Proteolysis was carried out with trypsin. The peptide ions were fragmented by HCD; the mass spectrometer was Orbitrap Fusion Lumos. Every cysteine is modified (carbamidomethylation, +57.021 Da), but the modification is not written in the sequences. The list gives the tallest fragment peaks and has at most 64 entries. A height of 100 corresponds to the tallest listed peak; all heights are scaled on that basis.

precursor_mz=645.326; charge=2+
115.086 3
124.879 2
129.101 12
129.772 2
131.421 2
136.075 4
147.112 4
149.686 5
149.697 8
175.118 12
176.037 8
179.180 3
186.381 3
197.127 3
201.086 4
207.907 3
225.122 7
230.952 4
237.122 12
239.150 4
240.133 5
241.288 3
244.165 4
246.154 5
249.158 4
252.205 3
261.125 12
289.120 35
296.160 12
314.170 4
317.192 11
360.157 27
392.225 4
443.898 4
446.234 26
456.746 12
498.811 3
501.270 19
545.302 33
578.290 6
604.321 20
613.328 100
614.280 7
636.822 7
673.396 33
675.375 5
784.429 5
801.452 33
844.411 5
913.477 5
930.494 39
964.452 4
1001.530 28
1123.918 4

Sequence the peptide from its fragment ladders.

Given a precursor m/z of 645.326 and a charge of 2+, the neutral mass equals 1288.637 Da.

y fragments, read from the C-terminus, starting with one water and one proton (19.018):
y1 175.118: +156.100 = R
y2 246.154: +71.036 = A
y3 317.192: +71.038 = A
y4 446.234: +129.042 = E
y5 545.302: +99.068 = V
y6 673.396: +128.094 = K
y7 801.452: +128.056 = Q
y8 930.494: +129.042 = E
y9 1001.530: +71.036 = A
Subtracting the last y ion from MH+: 288.11 = maybe C(+57.02) + K; order not shown

The b-ion series, read from the N-terminus, with a start of 1.007 (one proton):
b1 176.037: +175.030 = M(+15.99) with the terminal +27.99
b2 289.120: +113.083 = L/I
b3 360.157: +71.037 = A
b(n) 844.411: +484.254 = a gap, left open

The match is the peptide (+27.99)-M(+15.99)LAEQKVEAAR. Its calculated mass is 1288.645 Da. Note that the steps do not separate L from I.

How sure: high, 90%
Identified fragments:
175.118  y1
246.154  y2
317.192  y3
446.234  y4
545.302  y5
673.396  y6
801.452  y7
930.494  y8
1001.530  y9
501.270  y9++
176.037  b1
289.120  b2
360.157  b3
844.411  b7
784.429  y7-NH3
392.225  y7-H2O++
913.477  y8-NH3
456.746  y8-H2O++
225.122  b2-CH4SO
296.160  b3-CH4SO
261.125  a2
613.328  prec-CH4SO++
201.086  AE internal
314.170  LAE internal